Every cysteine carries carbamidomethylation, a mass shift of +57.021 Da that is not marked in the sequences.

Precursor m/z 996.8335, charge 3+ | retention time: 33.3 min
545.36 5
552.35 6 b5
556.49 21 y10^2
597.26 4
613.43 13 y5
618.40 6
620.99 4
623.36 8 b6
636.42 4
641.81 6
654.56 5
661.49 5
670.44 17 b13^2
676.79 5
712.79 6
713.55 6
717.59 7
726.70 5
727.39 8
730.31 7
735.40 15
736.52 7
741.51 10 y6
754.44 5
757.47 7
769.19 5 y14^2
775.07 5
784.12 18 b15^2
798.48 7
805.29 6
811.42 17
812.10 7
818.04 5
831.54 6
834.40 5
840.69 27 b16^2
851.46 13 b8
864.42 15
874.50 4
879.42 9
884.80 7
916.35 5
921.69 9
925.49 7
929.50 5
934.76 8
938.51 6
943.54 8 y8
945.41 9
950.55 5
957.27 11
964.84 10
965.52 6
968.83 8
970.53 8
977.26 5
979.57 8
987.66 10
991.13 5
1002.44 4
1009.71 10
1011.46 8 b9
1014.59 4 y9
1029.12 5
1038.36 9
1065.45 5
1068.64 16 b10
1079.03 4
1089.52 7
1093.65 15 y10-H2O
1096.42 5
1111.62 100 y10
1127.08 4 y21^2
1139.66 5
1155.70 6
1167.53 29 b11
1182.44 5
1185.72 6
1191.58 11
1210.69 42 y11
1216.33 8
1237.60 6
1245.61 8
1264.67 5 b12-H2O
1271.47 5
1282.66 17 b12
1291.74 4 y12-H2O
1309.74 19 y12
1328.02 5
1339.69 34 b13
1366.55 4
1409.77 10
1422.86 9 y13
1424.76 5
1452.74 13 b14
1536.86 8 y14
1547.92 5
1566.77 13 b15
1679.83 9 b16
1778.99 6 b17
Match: ADIDHALDCGVDGINLVVPASDKHVETK
How sure: high, 99%
Next best: n/a
PTMs: only the fixed ones
Formula: C127H206N36O45S
Calculated monoisotopic mass: 2987.4658 Da
Precursor mass error: +4.3 ppm
Intensity explained: 52%
Cleavages seen: 18 of 27
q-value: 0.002
Measured neutral mass: 2987.479 Da
Residues the ladder does not order: A1-H5, S21-D22, H24-K28

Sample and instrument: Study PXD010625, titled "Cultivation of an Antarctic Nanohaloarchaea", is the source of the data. Conditions of this sample: run type: fraction series; organism: Candidatus Nanohaloarchaeum antarcticus with Halorubrum lacusprofundi (enrichment co-culture); material: cells (whole cell protein extract); extract: SDS-PAGE gel slice, in-gel trypsin digest; fraction: gel slice 52-95 kDa. Cleavage enzyme: trypsin. Instrument: Orbitrap Fusion Lumos. Low-resolution MS/MS; allow 0.5 m/z on fragment masses.